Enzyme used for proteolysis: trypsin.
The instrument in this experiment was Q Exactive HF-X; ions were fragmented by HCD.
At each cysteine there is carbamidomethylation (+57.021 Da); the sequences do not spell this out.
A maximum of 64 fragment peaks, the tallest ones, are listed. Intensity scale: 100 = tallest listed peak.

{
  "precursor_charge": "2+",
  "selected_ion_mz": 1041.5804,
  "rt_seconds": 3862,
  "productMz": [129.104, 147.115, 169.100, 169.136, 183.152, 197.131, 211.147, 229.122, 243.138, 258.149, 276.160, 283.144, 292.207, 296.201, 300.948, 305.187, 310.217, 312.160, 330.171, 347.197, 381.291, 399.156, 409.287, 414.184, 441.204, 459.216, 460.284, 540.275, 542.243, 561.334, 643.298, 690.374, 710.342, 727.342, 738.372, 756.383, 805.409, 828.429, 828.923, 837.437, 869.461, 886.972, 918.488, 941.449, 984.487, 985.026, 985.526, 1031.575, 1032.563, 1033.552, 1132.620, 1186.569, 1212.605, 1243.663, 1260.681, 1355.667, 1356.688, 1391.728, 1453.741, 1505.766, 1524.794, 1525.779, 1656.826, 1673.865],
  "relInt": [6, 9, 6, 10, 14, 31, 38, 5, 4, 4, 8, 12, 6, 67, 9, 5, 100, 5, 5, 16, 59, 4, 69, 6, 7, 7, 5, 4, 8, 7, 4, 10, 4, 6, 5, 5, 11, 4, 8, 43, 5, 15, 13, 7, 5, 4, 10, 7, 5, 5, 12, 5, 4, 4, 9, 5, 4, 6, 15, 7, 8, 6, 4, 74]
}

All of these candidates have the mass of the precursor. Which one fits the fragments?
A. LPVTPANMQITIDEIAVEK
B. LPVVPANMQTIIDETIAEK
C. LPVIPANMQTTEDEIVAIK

B, peptide LPVVPANMQTIIDETIAEK. b and y ions matched: 6 for A, 20 for B and 5 for C.

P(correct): 99%
Labelled peaks:
310.217,b3
1673.865,y15
409.287,b4
296.201,PVV internal
381.291,a4
837.437,y15^2
211.147,b2
197.131,PV internal
347.197,y3
886.972,y16^2
183.152,a2
918.488,y8
1132.620,y10
283.144,PAN internal
805.409,y7
690.374,y6
169.136,PV-28 internal
147.115,y1
1260.681,y11
276.160,y2
542.243,PANMQ internal
828.923,y15-17^2
1031.575,y9
1505.766,y13
561.334,y5
459.216,IDET internal
1391.728,y12
292.207,b3-18
169.100,PA internal
414.184,PANM internal
129.104,y1-18
1032.563,prec-18^2
330.171,y3-17
1033.552,b10-18
229.122,ID internal
460.284,y4
258.149,y2-18
1656.826,y15-17
1243.663,y11-17
643.298,PANMQT internal
828.429,y15-18^2
985.026,y18^2